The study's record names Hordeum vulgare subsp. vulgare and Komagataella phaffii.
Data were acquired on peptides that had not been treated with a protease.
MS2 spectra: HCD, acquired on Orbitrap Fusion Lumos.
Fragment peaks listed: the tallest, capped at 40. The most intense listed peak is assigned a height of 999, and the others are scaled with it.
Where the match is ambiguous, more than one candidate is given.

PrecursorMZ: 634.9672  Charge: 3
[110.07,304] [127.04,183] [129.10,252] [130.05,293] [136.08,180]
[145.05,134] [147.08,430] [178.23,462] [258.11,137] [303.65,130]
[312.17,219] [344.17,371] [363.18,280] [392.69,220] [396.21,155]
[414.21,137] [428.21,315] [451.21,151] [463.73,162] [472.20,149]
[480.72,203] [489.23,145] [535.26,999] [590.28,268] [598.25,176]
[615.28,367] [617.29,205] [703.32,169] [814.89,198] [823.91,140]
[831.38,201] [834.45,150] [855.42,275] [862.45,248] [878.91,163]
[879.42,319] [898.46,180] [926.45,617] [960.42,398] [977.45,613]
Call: TRQM[+15.9949]GPPAAPGAHPENQQ
Estimated confidence: probable, 90%
PTMs: oxidation on M4; Monoisotopic mass: 1901.8802 Da; Mass error: -0.2 ppm; Matched intensity: 60%; Bond coverage: 8 of 17; Neutral mass: 1901.880 Da
Matched peaks: 926.45 b9, 977.45 y9, 147.08 y1, 960.42 y9-17, 344.17 b6(2+), 615.28 y5, 879.42 b17(2+) 13C, 428.21 b8(2+), 110.07 immonium H, 130.05 y1-17, 363.18 int. PGAH, 855.42 b8, 590.28 b5, 392.69 b7(2+), 480.72 y9-17(2+), 814.89 b16(2+), 898.46 a9, 598.25 y5-17, 878.91 b17(2+), 463.73 b9(2+), 489.23 y9(2+), 258.11 y2-17